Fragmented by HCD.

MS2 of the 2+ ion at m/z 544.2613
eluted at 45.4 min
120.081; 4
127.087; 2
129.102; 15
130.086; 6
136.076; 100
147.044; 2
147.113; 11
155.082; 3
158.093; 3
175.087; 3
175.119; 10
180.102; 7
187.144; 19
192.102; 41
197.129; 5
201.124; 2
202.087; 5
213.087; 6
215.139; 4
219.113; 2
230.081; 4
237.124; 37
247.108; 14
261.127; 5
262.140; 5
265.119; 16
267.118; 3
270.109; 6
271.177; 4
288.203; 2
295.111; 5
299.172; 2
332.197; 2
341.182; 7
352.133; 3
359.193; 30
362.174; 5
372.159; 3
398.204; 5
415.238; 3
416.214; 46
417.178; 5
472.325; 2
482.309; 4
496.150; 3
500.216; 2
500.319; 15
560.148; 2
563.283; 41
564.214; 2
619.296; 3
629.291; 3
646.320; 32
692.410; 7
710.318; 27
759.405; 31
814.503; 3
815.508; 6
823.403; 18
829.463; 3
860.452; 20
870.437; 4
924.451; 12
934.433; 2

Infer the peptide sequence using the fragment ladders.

The precursor sits at m/z 544.2613 with charge 2+, so the neutral mass is 1086.508 Da.

y ions: C-terminus first, starting mass water plus a proton (19.018):
y1 147.113: +128.095 = K
y2 262.140: +115.027 = D
y3 359.193: +97.053 = P
y4 416.214: +57.021 = G
y5 563.283: +147.069 = F
y6 710.318: +147.035 = M(+15.99)
y7 823.403: +113.085 = L/I
y8 924.451: +101.048 = T
The gap from the last y ion to the whole peptide (MH+) is 163.06, which corresponds to Y

The match is the peptide YTIM[Oxidation]FGPDK. Its calculated mass is 1086.506 Da. Telling L from I takes more than these masses.

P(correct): 0.99
Assignments:
147.113  y(1)
262.140  y(2)
359.193  y(3)
416.214  y(4)
563.283  y(5)
710.318  y(6)
823.403  y(7)
924.451  y(8)
265.119  b(2)
129.102  y(1)-H2O
130.086  y(1)-NH3
341.182  y(3)-H2O
398.204  y(4)-H2O
646.320  y(6)-CH4SO
759.405  y(7)-CH4SO
860.452  y(8)-CH4SO
247.108  b(2)-H2O
237.124  a(2)
127.087  int GP-CO
155.082  int GP
187.144  int TI-CO
197.129  int TI-H2O
213.087  int PD
215.139  int TI
261.127  int IM[Oxidation]
267.118  int M[Oxidation]F-CO
270.109  int GPD
295.111  int M[Oxidation]F
352.133  int M[Oxidation]FG
362.174  int TIM[Oxidation]
417.178  int FGPD
120.081  imm(F)
136.076  imm(Y)